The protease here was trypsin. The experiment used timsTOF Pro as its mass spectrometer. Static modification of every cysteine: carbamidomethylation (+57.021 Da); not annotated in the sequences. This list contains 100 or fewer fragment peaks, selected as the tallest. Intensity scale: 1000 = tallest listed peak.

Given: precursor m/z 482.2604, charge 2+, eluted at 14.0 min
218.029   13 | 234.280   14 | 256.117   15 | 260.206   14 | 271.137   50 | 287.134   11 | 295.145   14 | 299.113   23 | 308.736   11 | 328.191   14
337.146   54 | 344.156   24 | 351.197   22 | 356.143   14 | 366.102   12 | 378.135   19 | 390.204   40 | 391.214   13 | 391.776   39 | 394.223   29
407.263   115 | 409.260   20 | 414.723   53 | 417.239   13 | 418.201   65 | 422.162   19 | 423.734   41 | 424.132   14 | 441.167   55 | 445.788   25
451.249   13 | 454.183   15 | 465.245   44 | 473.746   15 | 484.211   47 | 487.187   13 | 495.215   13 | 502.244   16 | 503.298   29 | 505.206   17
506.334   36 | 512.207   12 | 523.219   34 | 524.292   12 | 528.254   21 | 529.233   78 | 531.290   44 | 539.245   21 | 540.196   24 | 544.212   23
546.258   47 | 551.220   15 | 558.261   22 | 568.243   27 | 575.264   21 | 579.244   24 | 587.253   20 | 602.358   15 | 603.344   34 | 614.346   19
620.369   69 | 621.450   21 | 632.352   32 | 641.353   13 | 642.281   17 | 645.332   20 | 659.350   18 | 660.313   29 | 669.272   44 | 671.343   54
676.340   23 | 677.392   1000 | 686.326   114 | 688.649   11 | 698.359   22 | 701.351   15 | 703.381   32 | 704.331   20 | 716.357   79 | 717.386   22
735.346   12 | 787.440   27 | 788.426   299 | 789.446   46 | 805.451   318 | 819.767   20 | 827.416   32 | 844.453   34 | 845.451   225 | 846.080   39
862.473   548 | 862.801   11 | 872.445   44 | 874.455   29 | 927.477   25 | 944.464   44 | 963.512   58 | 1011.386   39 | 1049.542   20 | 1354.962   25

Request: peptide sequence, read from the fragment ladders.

Converting the precursor at m/z 482.2604 (2+) to neutral mass gives 962.506 Da.

Here is the y series, read from the C-terminus and starting from water plus a proton (19.018):
y ion 407.263: +388.245 = a gap that this step does not resolve
y ion 506.334: +99.071 = V
y ion 620.369: +114.035 = N
y ion 677.392: +57.023 = G
y ion 805.451: +128.059 = Q
y ion 862.473: +57.022 = G
Spacing between the final y ion and MH+: 101.04 = T

From a start of one proton (1.007), the b ions read from the N-terminal end:
b ion 287.134: +286.127 = a gap that this step does not resolve
b ion 344.156: +57.022 = G
b ion 704.331: +360.175 = a gap that this step does not resolve
End of the b ladder to MH+ - H2O: 241.17 = tentatively K + L/I, order unknown

b 704.331 plus y 407.263 differs from the neutral mass plus two protons by 147.07 = F

Sequence with mass gaps: TGQGNVF<gap 241.17>.

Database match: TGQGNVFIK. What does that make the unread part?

241.17 = IK (calculated 241.179)
Whole peptide: calculated 962.519 Da, measured 962.506.

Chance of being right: 99%
Peaks accounted for:
| m/z | ion |
|---|---|
| 407.263 | y3 |
| 506.334 | y4 |
| 620.369 | y5 |
| 677.392 | y6 |
| 805.451 | y7 |
| 862.473 | y8 |
| 287.134 | b3 |
| 344.156 | b4 |
| 704.331 | b7 |
| 603.344 | y5-NH3 |
| 788.426 | y7-NH3 |
| 845.451 | y8-NH3 |
| 441.167 | b5-NH3 |
| 539.245 | b6-H2O |
| 686.326 | b7-H2O |
| 676.340 | a7 |
| 473.746 | p-NH3++ |
| 271.137 | int. GNV |